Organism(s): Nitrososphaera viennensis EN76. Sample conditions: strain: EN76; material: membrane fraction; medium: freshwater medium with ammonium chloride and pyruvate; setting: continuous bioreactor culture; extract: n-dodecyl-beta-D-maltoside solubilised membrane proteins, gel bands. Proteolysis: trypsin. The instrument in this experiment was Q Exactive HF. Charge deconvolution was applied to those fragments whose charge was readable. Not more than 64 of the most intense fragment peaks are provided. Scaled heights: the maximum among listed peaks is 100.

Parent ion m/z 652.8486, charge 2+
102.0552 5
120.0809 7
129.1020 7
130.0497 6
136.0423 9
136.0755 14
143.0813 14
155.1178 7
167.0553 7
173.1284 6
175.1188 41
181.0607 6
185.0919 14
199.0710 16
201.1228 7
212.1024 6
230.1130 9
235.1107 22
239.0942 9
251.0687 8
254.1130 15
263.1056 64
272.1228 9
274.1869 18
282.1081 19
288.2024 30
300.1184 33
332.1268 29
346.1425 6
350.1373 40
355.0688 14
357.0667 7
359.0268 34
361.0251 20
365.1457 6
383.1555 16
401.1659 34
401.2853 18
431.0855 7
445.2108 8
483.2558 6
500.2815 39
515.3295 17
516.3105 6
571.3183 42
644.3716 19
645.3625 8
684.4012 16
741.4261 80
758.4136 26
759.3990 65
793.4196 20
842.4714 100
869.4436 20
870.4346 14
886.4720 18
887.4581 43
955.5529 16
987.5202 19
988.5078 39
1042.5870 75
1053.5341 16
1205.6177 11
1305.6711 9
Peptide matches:
  VM[Dioxidation]SLTGLAPEVR - fairly confident
PTMs: dioxidation on M2
Chemical formula: C55H97N15O19S
Precursor mass error: +1.6 ppm
Bond coverage: 10 of 11
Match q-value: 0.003
Precursor neutral mass: 1303.683 Da
Order not fixed by the main ion series: P9-E10
Peak assignments:
mz,ion
175.1188,y_1
274.1869,y_2
500.2815,y_4
571.3183,y_5
684.4012,y_6
741.4261,y_7
842.4714,y_8
955.5529,y_9
1042.5870,y_10
1205.6177,y_11
263.1056,b_2
350.1373,b_3
483.2558,y_4-NH3
332.1268,b_3-H2O
445.2108,b_4-H2O
235.1107,a_2
173.1284,int. SL-CO
201.1228,int. SL
251.0687,int. M[Dioxidation]S
102.0552,E immonium